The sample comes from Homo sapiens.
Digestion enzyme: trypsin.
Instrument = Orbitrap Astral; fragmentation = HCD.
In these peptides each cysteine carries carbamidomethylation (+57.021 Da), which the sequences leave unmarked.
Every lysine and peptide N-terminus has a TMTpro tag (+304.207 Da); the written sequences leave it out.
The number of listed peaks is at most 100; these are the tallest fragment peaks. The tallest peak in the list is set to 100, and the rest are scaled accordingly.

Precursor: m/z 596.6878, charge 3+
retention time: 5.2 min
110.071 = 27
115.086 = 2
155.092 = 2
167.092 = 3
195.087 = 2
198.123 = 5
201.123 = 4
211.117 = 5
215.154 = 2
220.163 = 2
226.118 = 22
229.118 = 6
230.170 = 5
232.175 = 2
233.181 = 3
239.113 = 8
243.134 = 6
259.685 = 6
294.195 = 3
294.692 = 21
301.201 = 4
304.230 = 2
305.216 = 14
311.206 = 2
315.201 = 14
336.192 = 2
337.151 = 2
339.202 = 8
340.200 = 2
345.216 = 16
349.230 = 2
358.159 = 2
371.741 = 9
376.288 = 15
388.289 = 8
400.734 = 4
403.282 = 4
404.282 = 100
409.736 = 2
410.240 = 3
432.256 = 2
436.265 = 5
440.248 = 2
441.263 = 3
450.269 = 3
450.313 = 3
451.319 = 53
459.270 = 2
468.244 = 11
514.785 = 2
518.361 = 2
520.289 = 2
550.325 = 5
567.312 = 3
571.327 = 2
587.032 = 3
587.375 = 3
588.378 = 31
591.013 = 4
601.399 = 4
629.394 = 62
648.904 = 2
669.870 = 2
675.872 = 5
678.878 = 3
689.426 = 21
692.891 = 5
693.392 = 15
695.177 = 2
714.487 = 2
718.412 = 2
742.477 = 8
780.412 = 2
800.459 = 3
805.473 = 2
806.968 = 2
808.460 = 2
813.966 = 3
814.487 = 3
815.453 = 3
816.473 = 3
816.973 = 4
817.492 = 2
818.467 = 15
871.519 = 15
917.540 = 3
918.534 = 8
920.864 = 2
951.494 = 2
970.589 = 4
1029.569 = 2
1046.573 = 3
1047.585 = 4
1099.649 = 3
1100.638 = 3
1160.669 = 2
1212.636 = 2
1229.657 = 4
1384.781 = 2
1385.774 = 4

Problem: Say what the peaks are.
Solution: 404.282 -> b1, 629.394 -> b3, 451.319 -> y1, 588.378 -> y2, 110.071 -> H immonium, 226.118 -> PQ internal, 294.692 -> y2++, 689.426 -> y3, 345.216 -> y3++, 871.519 -> b5, 376.288 -> a1, 818.467 -> y4, 305.216 -> tag ion, 468.244 -> PQIE internal, 339.202 -> PQI internal, 742.477 -> b4, 239.113 -> TH internal, 243.134 -> IE internal, 229.118 -> EV internal, 692.891 -> y9++, 211.117 -> TH-CO internal, 198.123 -> PQ-CO internal, 201.123 -> EV-CO internal, 591.013 -> precursor-NH3+++, 601.399 -> a3, 400.734 -> y4-H2O++, 970.589 -> b6, 917.540 -> y5, 567.312 -> PQIEV internal, 450.269 -> y5-H2O++, 800.459 -> y4-H2O, 1046.573 -> y6, 459.270 -> y5++, 514.785 -> y6-H2O++, 571.327 -> y7-H2O++, 409.736 -> y4++, 1384.781 -> y9, 358.159 -> EVE internal, 714.487 -> a4

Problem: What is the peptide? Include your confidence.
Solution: {"VPQIEVETHK": 0.99}

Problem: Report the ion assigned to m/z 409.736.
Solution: The peak at m/z 409.736 is the ion y4++, which here means the last 4 residues (ETHK), charge 2+.